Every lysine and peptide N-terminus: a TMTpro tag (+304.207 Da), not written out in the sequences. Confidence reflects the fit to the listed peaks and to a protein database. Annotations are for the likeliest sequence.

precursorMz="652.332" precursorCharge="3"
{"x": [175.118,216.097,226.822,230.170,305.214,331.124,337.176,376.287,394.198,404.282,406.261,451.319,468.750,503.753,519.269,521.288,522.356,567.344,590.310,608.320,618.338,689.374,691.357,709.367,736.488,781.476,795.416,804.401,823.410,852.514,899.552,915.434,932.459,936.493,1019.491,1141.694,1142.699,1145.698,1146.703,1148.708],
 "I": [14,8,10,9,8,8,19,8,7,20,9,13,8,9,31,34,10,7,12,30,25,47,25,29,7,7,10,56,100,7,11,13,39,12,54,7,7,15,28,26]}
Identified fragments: 175.118 y1 +R, 519.269 y4 +NMV, 618.338 y5 +V, 689.374 y6 +A, 804.401 y7 +D, 932.459 y8 +Q, 1019.491 y9 +S, 406.261 b1 +T, 521.288 b2 +D, 608.320 b3 +S, 709.367 b4 +T, 823.410 b5 +N, 936.493 b6 +L, 915.434 y8-17, 590.310 b3-18, 691.357 b4-18, 795.416 a5, 216.097 int(TN), 331.124 int(SQD), 305.214 cleaved tag
ID: TDSTNLSQDAVNMVR (prob. 99%)
Modified residues: only the fixed ones; Chemical formula: C73[13C]7H136N22[15N]2O30S; Theoretical neutral mass: 1953.9750 Da; Matched intensity: 70%; Cleavages seen: 12 of 14; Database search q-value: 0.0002; Observed mass: 1953.974 Da

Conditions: The protease here was trypsin. The mass spectrometer used for acquisition was Orbitrap Fusion Lumos.